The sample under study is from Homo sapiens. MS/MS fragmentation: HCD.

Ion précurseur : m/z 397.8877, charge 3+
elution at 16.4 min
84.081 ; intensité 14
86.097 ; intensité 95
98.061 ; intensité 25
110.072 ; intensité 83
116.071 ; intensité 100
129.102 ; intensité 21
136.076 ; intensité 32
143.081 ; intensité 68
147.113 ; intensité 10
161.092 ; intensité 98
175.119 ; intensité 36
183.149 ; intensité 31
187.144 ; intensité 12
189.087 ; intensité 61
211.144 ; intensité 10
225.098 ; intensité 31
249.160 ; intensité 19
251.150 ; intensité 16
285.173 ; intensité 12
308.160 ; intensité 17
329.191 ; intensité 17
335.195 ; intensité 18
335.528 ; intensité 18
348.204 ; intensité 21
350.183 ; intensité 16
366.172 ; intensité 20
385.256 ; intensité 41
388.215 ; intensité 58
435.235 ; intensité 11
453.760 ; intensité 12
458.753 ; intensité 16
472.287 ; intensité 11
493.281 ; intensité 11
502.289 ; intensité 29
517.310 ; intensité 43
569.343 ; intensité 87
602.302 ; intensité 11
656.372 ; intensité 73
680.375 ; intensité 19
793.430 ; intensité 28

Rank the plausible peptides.
STPLHSPSPIR
Reliability: almost certain, 99%
Other candidates: -

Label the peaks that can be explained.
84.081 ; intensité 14 ?
86.097 ; intensité 95 immonium L/I
98.061 ; intensité 25 ?
110.072 ; intensité 83 immonium H
116.071 ; intensité 100 ?
129.102 ; intensité 21 ?
136.076 ; intensité 32 ?
143.081 ; intensité 68 ?
147.113 ; intensité 10 ?
161.092 ; intensité 98 a(2)
175.119 ; intensité 36 y(1)
183.149 ; intensité 31 internal-PL-CO
187.144 ; intensité 12 ?
189.087 ; intensité 61 b(2)
211.144 ; intensité 10 internal-PL
225.098 ; intensité 31 internal-HS
249.160 ; intensité 19 ?
251.150 ; intensité 16 internal-LH
285.173 ; intensité 12 y(5)++
308.160 ; intensité 17 ?
329.191 ; intensité 17 ?
335.195 ; intensité 18 y(9)+++
335.528 ; intensité 18 y(9)+++ isotope
348.204 ; intensité 21 internal-PLH
350.183 ; intensité 16 ?
366.172 ; intensité 20 ?
385.256 ; intensité 41 y(3)
388.215 ; intensité 58 y(7)-H2O++
435.235 ; intensité 11 internal-PLHS
453.760 ; intensité 12 y(8)++
458.753 ; intensité 16 ?
472.287 ; intensité 11 y(4)
493.281 ; intensité 11 y(9)-H2O++
502.289 ; intensité 29 y(9)++
517.310 ; intensité 43 ?
569.343 ; intensité 87 y(5)
602.302 ; intensité 11 ?
656.372 ; intensité 73 y(6)
680.375 ; intensité 19 ?
793.430 ; intensité 28 y(7)